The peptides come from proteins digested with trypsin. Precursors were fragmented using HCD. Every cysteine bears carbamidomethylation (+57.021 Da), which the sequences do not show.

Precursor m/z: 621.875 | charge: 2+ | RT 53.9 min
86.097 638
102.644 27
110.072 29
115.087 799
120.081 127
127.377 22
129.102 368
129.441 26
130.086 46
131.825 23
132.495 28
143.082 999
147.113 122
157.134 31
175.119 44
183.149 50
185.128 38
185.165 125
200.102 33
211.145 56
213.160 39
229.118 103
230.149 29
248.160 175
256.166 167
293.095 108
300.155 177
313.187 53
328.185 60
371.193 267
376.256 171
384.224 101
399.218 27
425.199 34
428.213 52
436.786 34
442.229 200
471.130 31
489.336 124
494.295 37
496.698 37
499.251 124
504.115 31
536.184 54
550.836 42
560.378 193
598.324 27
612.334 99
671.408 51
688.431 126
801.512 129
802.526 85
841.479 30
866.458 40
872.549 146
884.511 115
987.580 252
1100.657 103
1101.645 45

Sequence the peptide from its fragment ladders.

The precursor ion at m/z 621.875 carries charge 2+, so its neutral mass is 1241.735 Da.

y ladder, read from the C-terminal end, beginning with water plus a proton (19.018):
y1 147.113: +128.095 = K
y2 248.160: +101.047 = T
y3 376.256: +128.096 = K
y4 489.336: +113.080 = L/I
y5 560.378: +71.042 = A
y6 688.431: +128.053 = Q
y7 801.512: +113.081 = L/I
y8 872.549: +71.037 = A
y9 987.580: +115.031 = D
y10 1100.657: +113.077 = L/I
The whole peptide (MH+) lies 142.09 above the last y ion, matching tentatively A + A

b series, N-terminal end first, starting from the mass of a proton (1.007):
b ion 143.082: +142.075 = tentatively A + A
b ion 256.166: +113.084 = L/I
b ion 371.193: +115.027 = D
b ion 442.229: +71.036 = A

Combined: {142.075}LDALQALKTK. These steps give only the mass of each gap. Each L may be isoleucine.

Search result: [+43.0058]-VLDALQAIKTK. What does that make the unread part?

- [+43.0058]-V: calculated 142.074, observed 142.075
Whole peptide: calculated 1241.734 Da, measured 1241.735.

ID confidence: 99%
Identified fragments:
mz,ion
147.113,y1
248.160,y2
376.256,y3
489.336,y4
560.378,y5
688.431,y6
801.512,y7
872.549,y8
436.786,y8²⁺
987.580,y9
494.295,y9²⁺
1100.657,y10
550.836,y10²⁺
143.082,b1
256.166,b2
371.193,b3
442.229,b4
129.102,y1-H2O
130.086,y1-NH3
230.149,y2-H2O
671.408,y6-NH3
115.087,a1
157.134,internal AL-CO
185.128,internal AL
200.102,internal QA
229.118,internal LD
300.155,internal LDA
313.187,internal ALQ
384.224,internal ALQA
428.213,internal DALQ
86.097,imm. L/I